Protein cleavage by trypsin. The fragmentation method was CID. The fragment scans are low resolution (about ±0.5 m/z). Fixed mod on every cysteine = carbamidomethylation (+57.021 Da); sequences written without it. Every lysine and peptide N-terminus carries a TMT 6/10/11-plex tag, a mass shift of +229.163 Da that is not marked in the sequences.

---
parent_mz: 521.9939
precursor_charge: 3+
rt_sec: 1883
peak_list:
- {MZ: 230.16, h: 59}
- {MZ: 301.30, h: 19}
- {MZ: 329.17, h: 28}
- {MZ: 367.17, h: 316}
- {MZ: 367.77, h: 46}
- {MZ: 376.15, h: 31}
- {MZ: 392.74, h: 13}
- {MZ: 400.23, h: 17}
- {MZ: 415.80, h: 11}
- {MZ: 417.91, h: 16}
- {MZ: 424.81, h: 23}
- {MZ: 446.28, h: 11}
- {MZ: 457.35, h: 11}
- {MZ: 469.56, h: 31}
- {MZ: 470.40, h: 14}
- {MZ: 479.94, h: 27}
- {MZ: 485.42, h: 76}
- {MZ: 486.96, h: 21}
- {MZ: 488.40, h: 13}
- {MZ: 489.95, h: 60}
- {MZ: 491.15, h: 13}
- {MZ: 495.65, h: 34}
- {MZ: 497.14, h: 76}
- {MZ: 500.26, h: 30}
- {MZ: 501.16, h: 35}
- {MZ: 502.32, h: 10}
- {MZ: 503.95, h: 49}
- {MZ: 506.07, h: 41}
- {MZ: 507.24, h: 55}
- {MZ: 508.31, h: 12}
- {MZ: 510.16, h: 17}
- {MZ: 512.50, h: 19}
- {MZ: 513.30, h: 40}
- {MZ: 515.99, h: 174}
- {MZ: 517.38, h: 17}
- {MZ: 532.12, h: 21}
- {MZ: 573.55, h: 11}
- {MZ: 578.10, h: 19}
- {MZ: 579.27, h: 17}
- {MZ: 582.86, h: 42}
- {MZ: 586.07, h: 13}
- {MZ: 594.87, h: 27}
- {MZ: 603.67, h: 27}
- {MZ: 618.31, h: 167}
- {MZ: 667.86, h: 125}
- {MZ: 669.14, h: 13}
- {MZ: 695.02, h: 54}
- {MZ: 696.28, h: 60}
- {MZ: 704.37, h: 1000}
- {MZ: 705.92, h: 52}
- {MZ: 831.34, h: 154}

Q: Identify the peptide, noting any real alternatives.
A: VATSQDKK
Certainty: very strong, 99%
Competing matches: none close

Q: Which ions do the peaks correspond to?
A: 329.17 is b1; 367.17 is y2++; 376.15 is y1; 424.81 is y3++; 501.16 is b3; 502.32 is b3 iso1; 515.99 is p-H2O+++; 582.86 is y6++; 594.87 is b7++; 618.31 is y7++; 831.34 is b6

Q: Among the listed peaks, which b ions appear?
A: b1, b3, b6 and b7.

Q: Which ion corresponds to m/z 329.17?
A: m/z 329.17 represents b1, namely the first residue (V), charge 1+.

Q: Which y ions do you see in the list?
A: y1, y2, y3, y6 and y7.

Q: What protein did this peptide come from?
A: Sodium/potassium-transporting ATPase subunit alpha (Atp1a3, A0A0G2JGX4), residues 11 to 18.